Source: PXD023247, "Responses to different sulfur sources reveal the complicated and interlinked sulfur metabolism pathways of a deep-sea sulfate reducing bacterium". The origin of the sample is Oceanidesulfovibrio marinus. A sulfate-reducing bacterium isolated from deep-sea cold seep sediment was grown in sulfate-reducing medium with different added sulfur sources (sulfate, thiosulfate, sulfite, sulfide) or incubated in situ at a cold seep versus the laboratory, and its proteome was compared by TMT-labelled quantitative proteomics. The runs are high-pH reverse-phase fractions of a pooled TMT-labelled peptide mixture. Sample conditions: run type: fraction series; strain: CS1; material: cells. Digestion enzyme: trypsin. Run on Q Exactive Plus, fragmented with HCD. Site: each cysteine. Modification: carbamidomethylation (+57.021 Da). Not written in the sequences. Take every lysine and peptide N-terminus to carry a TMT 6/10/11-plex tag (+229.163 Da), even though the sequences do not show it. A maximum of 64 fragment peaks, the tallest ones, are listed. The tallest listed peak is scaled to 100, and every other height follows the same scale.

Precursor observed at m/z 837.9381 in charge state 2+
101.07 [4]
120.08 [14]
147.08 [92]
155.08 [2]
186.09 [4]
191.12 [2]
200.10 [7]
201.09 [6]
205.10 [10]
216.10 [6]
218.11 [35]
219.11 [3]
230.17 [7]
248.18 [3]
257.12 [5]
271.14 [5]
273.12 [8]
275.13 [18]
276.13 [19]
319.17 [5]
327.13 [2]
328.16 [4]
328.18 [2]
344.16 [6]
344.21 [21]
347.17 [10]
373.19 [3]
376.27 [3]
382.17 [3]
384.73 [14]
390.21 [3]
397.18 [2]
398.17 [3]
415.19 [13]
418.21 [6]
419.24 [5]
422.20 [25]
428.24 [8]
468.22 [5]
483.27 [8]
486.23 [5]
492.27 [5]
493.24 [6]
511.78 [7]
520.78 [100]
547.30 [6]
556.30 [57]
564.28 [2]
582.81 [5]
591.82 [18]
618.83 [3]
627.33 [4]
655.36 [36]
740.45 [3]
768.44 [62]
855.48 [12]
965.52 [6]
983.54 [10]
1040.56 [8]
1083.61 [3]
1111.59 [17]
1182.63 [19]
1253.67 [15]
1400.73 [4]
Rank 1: NPDVISQGAAAFGAQ 99%
Molecular formula: C70[13C]4H116N19[15N]O24
Theoretical neutral mass: 1673.8576 Da
Precursor error: +2.4 ppm
Intensity explained: 70%
Bond coverage: 13 of 14
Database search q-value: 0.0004
Precursor neutral mass: 1673.862 Da
Termini: one end was not made by the enzyme
Order not fixed by the main ion series: P2-D3
Peak assignments:
147.08 y1+
768.44 b5+
556.30 b3+
655.36 b4+
218.11 y2+
422.20 y4+
344.21 b1+
276.13 int. AFG
1182.63 b10+
275.13 y3+
1111.59 b9+
1253.67 b11+
120.08 immonium F
855.48 b6+
205.10 int. FG
983.54 b7+
347.17 int. AAFG
1040.56 b8+
273.12 int. SQG
230.17 whole tag
200.10 y2-H2O+
216.10 int. SQ
493.24 y5+
965.52 b7-H2O+
201.09 y2-NH3+
344.16 int. SQGA
271.14 int. GAAA
257.12 y3-H2O+
101.07 immonium Q
1400.73 b12+
328.16 int. QGAA
186.09 int. QG
219.11 int. AF
740.45 a5+
564.28 y6+
191.12 int. AF-CO
328.18 int. DVI